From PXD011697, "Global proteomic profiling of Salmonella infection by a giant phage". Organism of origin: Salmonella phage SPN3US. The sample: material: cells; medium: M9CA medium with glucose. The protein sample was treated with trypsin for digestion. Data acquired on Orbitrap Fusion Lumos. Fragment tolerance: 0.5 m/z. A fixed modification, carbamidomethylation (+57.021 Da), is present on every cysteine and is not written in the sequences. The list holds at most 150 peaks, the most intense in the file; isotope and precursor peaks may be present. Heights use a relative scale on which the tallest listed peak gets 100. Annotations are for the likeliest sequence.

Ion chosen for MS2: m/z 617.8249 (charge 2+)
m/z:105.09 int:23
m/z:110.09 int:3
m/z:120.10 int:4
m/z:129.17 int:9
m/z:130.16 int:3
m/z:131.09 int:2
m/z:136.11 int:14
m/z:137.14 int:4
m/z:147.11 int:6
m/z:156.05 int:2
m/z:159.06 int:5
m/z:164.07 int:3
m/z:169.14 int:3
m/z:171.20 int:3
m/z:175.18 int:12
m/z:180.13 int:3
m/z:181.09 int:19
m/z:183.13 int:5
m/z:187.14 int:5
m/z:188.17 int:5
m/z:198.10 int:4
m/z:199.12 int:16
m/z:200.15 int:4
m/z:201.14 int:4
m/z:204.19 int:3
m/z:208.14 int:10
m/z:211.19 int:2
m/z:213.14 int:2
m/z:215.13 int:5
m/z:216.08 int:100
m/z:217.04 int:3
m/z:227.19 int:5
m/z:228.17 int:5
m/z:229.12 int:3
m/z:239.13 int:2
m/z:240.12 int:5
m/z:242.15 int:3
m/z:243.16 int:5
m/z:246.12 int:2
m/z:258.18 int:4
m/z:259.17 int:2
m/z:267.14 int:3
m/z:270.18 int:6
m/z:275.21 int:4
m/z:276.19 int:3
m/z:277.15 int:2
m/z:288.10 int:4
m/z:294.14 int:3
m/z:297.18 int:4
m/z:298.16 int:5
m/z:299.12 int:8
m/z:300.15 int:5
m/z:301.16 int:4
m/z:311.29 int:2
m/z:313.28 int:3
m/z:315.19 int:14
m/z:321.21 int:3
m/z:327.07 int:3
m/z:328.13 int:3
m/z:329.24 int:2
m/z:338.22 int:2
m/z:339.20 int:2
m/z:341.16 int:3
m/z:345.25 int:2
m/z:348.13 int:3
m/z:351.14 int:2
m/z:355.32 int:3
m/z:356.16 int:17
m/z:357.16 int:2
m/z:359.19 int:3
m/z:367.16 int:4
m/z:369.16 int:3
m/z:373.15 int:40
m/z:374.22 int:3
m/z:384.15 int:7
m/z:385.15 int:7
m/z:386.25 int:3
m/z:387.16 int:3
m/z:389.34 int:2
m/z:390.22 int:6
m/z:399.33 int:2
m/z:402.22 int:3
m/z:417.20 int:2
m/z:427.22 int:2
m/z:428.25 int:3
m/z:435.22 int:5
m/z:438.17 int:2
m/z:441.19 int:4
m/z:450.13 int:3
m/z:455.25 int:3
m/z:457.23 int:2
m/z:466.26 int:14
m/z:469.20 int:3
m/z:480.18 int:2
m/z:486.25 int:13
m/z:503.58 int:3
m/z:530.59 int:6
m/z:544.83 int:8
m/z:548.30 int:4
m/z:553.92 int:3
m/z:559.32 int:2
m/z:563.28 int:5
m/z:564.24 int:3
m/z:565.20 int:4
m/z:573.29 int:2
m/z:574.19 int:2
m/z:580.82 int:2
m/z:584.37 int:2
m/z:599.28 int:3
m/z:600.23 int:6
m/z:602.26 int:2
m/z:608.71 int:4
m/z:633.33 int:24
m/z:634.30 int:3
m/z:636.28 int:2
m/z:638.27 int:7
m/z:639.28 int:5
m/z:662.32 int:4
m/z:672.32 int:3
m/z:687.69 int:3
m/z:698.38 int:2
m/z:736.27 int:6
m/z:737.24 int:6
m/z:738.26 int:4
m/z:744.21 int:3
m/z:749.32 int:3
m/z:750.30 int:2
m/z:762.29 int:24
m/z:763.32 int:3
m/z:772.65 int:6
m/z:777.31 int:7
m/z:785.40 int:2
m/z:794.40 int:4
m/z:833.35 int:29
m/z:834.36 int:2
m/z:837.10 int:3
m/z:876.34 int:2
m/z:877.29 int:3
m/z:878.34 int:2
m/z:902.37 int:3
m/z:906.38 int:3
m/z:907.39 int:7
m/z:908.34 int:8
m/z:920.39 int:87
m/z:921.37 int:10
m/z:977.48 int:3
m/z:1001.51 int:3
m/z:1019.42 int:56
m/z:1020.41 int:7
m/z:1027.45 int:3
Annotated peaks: y1 +R = 175.18, y3 +PT = 373.15, y4 +I = 486.25, y5 +F = 633.33, y6 +E = 762.29, y7 +A = 833.35, y8 +S = 920.39, y9 +V = 1019.42, b2 +SQ = 216.08, b3 +V = 315.19, b4 +S = 402.22, b6 +AE = 602.26, b7 +F = 749.32, y3-17 = 356.16, y8-18 = 902.37, y9-18 = 1001.51, b2-17 = 199.12, b3-17 = 298.16, b4-18 = 384.15, b4-17 = 385.15, imm. F = 120.10, y3-17+i = 357.16, y5+i = 634.30, y6+i = 763.32, y8+i = 921.37, y9+i = 1020.41
Call: SQVSAEFIPTR (99%)
Formula: C54H87N15O18 | Theoretical neutral mass: 1233.6354 Da | Error: -0.1 ppm | Intensity explained: 50% | Backbone bonds with an ion: 8 of 10 | Precursor neutral mass: 1233.635 Da | Stretches of unproven order: S1-Q2, P9-T10